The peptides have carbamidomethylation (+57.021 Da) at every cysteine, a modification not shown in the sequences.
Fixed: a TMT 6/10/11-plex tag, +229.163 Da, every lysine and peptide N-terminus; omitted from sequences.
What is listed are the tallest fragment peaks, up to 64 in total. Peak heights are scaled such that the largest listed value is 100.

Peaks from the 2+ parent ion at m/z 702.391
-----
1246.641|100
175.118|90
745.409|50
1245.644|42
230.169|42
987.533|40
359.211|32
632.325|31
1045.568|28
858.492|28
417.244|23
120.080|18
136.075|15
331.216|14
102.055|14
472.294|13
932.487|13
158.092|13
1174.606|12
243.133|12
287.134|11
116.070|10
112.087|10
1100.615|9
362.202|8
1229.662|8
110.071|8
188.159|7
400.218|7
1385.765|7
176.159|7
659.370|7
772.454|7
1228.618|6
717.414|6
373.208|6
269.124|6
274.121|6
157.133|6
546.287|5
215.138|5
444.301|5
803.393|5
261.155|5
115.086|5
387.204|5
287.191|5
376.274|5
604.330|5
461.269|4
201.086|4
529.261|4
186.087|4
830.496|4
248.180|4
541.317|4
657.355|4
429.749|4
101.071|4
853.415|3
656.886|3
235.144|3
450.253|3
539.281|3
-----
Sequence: ELCLIELER
ID confidence: secure
Modifications: only the fixed ones
Elemental formula: C58[13C]4H107N14[15N]O19S
Share of listed intensity explained: 62%
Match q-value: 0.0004
Protein: 26S proteasome non-ATPase regulatory subunit 5 (NEMVEDRAFT_v1g246485, A7SP09)
Protein positions: 102-110
Taxon: Nematostella vectensis
Observed mass: 1402.767 Da
What each peak is: 175.118 y1, 745.409 b4, 230.169 cleaved tag, 987.533 b6, 359.211 b1, 632.325 b3, 1045.568 y8, 858.492 b5, 417.244 y3, 331.216 a1, 102.055 imm(E), 472.294 b2, 932.487 y7, 158.092 y1-NH3, 243.133 internal IE, 287.134 y2-NH3, 112.087 imm(R-NH3), 1100.615 b7, 1229.662 b8, 400.218 y3-NH3, 659.370 y5, 772.454 y6, 717.414 a4, 274.121 internal LC, 546.287 y4, 215.138 internal IE-CO, 444.301 a2, 387.204 internal LCL, 604.330 a3, 529.261 y4-NH3, 830.496 a5

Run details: The material is from Nematostella vectensis. Recorded for this sample: material: decellularized mesoglea (extracellular matrix). Digestion: trypsin. Instrument used: Q Exactive.